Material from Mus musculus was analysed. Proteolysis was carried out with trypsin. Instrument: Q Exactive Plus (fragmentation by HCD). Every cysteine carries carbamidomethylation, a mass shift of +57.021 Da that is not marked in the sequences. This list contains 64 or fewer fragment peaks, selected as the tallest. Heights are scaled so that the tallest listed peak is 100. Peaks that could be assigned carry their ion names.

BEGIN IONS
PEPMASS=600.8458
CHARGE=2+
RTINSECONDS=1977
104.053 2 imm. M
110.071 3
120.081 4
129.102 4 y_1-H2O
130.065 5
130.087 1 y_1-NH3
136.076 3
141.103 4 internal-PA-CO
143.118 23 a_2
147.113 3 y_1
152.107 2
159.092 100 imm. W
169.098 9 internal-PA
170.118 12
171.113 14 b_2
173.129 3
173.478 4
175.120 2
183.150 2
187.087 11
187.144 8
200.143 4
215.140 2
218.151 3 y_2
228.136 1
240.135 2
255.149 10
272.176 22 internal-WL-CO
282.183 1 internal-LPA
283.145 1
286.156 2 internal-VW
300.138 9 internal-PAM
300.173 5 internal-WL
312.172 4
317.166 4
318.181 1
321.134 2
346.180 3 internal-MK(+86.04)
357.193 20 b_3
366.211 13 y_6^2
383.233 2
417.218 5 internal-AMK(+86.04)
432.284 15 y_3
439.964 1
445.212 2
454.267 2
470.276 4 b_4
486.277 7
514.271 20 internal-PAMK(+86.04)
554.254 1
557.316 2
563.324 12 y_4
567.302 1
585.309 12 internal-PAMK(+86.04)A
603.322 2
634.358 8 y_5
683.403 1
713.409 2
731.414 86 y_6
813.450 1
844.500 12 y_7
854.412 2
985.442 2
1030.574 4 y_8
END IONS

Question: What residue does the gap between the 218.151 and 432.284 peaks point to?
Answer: The spacing of 214.133 matches lysine (K) with hydroxyisobutyrylation, whose residue mass is 214.132.

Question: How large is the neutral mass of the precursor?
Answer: 1199.677 Da, which is the difference m/z − 1.00728 multiplied by 2.

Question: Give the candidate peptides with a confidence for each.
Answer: AVWLPAMK(+86.04)AK (probable)

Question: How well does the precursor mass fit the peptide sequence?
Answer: From the calculated m/z, 600.8441, an error of +2.8 ppm follows.

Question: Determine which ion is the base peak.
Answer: At m/z 159.092 the ion is imm. W, which denotes the immonium ion of tryptophan.

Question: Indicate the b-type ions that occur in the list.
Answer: b2, b3 and b4.